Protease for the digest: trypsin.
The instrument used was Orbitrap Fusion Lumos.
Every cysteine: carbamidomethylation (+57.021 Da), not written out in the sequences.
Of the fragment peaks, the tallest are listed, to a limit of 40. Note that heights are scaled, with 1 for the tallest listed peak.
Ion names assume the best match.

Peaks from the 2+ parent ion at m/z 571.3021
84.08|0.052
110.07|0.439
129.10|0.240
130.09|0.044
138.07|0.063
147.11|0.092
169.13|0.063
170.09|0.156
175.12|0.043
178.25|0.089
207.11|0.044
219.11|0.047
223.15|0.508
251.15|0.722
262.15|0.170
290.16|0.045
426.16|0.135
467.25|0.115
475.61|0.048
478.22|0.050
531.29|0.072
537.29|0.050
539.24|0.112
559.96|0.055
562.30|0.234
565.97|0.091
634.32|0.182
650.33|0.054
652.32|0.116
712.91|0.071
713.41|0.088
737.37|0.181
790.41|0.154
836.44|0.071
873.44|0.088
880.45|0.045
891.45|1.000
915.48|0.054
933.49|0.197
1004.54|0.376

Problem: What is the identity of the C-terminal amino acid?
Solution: R, that is, arginine.

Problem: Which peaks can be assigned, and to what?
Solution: 175.12 = y1 | 262.15 = y2 | 478.22 = y4 | 634.32 = y6 | 790.41 = y7 | 891.45 = y8 | 1004.54 = y9 | 251.15 = b2 | 880.45 = b8 | 873.44 = y8-H2O | 223.15 = a2 | 562.30 = parent-H2O++ | 110.07 = imm H

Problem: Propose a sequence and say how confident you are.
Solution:
#1 HLTK(fo)GVSESR (strong, 90%)

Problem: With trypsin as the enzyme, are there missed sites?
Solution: None were missed.

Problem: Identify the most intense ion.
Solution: The annotation at m/z 891.45 is y8, which stands for the last 8 residues (TKGVSESR), charge 1+.

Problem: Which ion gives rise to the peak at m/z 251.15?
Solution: For m/z 251.15, the assignment is b2: the first 2 residues (HL), charge 1+.